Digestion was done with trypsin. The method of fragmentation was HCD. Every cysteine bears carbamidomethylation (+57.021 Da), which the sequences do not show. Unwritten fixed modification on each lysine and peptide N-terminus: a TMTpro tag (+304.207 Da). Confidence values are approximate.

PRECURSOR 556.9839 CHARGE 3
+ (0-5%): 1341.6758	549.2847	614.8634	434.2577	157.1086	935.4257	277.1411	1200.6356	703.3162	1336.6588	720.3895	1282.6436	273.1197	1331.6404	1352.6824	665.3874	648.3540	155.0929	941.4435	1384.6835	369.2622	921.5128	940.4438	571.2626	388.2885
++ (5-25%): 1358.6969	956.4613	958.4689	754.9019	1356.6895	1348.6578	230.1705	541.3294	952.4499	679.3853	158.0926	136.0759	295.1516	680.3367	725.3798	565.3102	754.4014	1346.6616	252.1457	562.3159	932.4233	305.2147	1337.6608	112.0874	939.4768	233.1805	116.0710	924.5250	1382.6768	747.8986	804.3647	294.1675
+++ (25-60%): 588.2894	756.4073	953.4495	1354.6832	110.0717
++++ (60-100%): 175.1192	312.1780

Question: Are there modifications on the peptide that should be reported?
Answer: Nope.

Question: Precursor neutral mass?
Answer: Multiplying (m/z − 1.00728) by 3 gives a neutral mass of 1667.930 Da.

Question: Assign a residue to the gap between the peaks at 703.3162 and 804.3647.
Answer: The interval measures 101.0485 and matches threonine (T), residue mass 101.0477.

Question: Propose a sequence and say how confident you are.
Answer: KQTDFEHR
Confidence in the match: very strong, 99%

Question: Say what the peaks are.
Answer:
- H immonium, 110.0717
- R-NH3 immonium, 112.0874
- y1-H2O, 157.1086
- y1-NH3, 158.0926
- y1, 175.1192
- y2-H2O, 294.1675
- y2-NH3, 295.1516
- whole tag, 305.2147
- y2, 312.1780
- b1^2, 369.2622
- b4^2, 541.3294
- y4-NH3, 571.2626
- y4, 588.2894
- b5^2, 614.8634
- b6^2, 679.3853
- y5, 703.3162
- y6, 804.3647
- y7, 932.4233

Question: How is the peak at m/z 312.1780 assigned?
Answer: Peak m/z 312.1780 -> y2: the last 2 residues (HR), charge 1+.

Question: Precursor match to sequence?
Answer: m/z (calc) = 556.9820; error = +3.5 ppm.